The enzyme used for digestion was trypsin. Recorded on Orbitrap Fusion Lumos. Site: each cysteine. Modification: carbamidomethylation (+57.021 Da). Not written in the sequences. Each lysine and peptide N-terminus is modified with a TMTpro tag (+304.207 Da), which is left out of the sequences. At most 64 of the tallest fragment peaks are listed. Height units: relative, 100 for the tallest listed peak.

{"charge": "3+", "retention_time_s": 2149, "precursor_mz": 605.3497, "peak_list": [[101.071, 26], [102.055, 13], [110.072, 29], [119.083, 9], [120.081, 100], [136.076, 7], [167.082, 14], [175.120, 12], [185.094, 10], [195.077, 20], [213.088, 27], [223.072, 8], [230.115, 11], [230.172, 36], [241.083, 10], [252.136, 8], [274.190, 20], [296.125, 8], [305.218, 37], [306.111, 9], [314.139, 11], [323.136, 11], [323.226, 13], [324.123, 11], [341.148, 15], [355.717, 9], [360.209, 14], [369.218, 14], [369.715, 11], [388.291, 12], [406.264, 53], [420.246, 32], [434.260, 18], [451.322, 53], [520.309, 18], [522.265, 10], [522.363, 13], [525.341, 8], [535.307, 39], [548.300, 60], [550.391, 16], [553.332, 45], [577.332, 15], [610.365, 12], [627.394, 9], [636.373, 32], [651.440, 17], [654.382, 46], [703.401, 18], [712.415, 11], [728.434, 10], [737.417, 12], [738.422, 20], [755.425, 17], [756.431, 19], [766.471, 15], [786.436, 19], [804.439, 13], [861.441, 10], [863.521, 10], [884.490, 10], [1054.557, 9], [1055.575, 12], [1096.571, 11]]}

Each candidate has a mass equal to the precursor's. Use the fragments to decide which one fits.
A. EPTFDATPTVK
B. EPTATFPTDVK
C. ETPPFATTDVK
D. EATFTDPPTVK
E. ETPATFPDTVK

Candidate E. Per candidate, the matched b and y ions number 4 for A, 7 for B, 5 for C, 4 for D and 9 for E.

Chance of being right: 99%
Fragment annotation:
| m/z | ion |
|---|---|
| 102.055 | imm. E |
| 120.081 | imm. F |
| 296.125 | int(PDT-H2O) |
| 305.218 | intact tag |
| 314.139 | int(PDT) |
| 406.264 | a1 |
| 434.260 | b1 |
| 451.322 | y1 |
| 535.307 | b2 |
| 550.391 | y2 |
| 651.440 | y3 |
| 703.401 | b4 |
| 766.471 | y4 |
| 786.436 | b5-H2O |
| 804.439 | b5 |
| 863.521 | y5 |